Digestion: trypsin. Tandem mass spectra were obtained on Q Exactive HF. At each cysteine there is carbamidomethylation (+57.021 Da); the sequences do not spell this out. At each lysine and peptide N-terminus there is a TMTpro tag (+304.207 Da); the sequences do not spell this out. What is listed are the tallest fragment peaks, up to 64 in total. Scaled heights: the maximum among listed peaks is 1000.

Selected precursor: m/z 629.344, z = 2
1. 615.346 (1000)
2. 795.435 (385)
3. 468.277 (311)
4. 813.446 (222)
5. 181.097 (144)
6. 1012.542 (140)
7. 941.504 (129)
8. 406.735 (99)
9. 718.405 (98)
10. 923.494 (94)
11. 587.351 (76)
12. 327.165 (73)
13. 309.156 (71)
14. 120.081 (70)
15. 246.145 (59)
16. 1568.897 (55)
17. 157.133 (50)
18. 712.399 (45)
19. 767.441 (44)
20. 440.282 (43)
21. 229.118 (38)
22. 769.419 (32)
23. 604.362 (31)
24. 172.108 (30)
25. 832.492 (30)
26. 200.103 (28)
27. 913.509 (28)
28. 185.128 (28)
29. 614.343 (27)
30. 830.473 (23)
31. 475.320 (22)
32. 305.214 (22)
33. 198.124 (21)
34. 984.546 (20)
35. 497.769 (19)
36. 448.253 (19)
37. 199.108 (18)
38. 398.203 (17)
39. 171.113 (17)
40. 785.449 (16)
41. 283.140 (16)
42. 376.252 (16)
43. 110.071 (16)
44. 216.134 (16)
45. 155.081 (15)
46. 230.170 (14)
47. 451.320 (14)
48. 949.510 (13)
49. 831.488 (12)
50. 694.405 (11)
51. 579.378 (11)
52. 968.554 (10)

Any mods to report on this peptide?
None to report.

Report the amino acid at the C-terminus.
N (asparagine).

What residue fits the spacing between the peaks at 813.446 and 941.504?
Observed 128.058, residue mass 128.059, matched to glutamine (Q).

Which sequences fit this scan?
YFPTQALN 98%

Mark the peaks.
y2+: 246.145
b1+: 468.277
b2+: 615.346
b3+: 712.399
b4+: 813.446
b5+: 941.504
b6+: 1012.542
y2-NH3+: 229.118
b4-H2O+: 795.435
b5-H2O+: 923.494
a1+: 440.282
a2+: 587.351
a4+: 785.449
a5+: 913.509
a6+: 984.546
int(AL-CO): 157.133
int(PT-CO): 171.113
int(QA-CO): 172.108
int(PT-H2O): 181.097
int(AL): 185.128
int(PT): 199.108
int(QA): 200.103
int(PTQ-H2O): 309.156
int(PTQ): 327.165
int(PTQA): 398.203
imm. F: 120.081
tag ion: 305.214

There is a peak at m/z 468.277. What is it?
The ion b1+ accounts for m/z 468.277: the first residue (Y), charge 1+.